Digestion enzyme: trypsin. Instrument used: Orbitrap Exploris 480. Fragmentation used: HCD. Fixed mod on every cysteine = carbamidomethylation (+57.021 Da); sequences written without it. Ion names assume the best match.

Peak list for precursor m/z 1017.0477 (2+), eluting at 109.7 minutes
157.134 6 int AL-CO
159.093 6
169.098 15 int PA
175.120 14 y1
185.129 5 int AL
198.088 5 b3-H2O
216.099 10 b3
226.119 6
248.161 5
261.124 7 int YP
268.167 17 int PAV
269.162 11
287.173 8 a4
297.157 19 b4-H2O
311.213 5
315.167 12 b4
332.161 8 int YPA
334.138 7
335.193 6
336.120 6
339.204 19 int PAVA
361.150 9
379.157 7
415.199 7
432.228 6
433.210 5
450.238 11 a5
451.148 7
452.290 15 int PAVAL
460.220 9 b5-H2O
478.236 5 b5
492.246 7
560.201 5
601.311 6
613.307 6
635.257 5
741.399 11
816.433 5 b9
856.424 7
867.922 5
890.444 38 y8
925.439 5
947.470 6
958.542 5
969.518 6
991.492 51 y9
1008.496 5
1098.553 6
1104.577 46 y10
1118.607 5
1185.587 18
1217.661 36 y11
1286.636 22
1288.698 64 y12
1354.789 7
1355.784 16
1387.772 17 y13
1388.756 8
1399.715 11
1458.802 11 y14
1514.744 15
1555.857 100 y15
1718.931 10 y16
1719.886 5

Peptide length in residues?
20 residues in total.

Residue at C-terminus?
Arginine (R).

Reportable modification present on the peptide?
No reportable modification.

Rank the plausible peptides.
AGSVYPAVALITPTVSEAMR - fairly high, 90%

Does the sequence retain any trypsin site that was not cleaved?
None.

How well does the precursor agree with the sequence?
Compared with the calculated m/z (1017.0404), the error amounts to +7.1 ppm.

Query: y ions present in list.
y1, y8, y9, y10, y11, y12, y13, y14, y15 and y16.

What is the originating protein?
glycogenin glucosyltransferase (A0A8R2QV66), residues 29 to 48; the same sequence is also encoded elsewhere (other genes: 3).